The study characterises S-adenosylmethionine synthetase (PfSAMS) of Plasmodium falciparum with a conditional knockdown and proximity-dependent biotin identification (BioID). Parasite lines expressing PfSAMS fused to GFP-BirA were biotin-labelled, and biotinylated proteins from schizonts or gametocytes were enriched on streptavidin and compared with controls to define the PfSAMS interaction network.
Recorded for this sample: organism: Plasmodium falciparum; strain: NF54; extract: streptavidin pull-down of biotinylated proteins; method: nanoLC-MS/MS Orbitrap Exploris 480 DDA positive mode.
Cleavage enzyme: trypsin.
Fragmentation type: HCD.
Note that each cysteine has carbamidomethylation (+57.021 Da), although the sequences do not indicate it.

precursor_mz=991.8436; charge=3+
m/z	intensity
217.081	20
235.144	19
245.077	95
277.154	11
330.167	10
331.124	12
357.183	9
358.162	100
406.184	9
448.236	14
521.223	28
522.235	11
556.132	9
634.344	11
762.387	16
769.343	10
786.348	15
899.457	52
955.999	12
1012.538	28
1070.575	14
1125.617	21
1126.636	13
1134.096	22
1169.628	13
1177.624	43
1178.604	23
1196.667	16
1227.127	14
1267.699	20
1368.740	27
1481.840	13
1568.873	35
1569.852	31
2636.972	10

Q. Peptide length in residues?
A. It has 27 residues.

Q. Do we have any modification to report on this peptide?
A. No, none.

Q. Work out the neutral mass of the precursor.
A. 2972.509 Da, i.e. (m/z − 1.00728) × 3.

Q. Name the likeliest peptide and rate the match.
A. DEIYVSGADIENVSLTAALIHQSVLCR 99%

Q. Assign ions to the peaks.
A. 217.08: a2 | 245.08: b2 | 277.15: int(IY) | 330.17: a3 | 331.12: int(SGAD) | 358.16: b3 | 448.24: y3 | 521.22: b4 | 634.34: y5 | 762.39: y6 | 899.46: y7 | 956.00: y17^2 | 1012.54: y8 | 1125.62: y9 | 1134.10: y21^2 | 1177.62: y22^2 | 1196.67: y10 | 1227.13: y23^2 | 1267.70: y11 | 1368.74: y12 | 1481.84: y13 | 1568.87: y14

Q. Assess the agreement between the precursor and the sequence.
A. That is an error of +5.9 ppm, since the calculated m/z is 991.8377.

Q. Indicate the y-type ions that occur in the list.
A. y3, y5, y6, y7, y8, y9, y10, y11, y12, y13, y14, y17, y21, y22 and y23.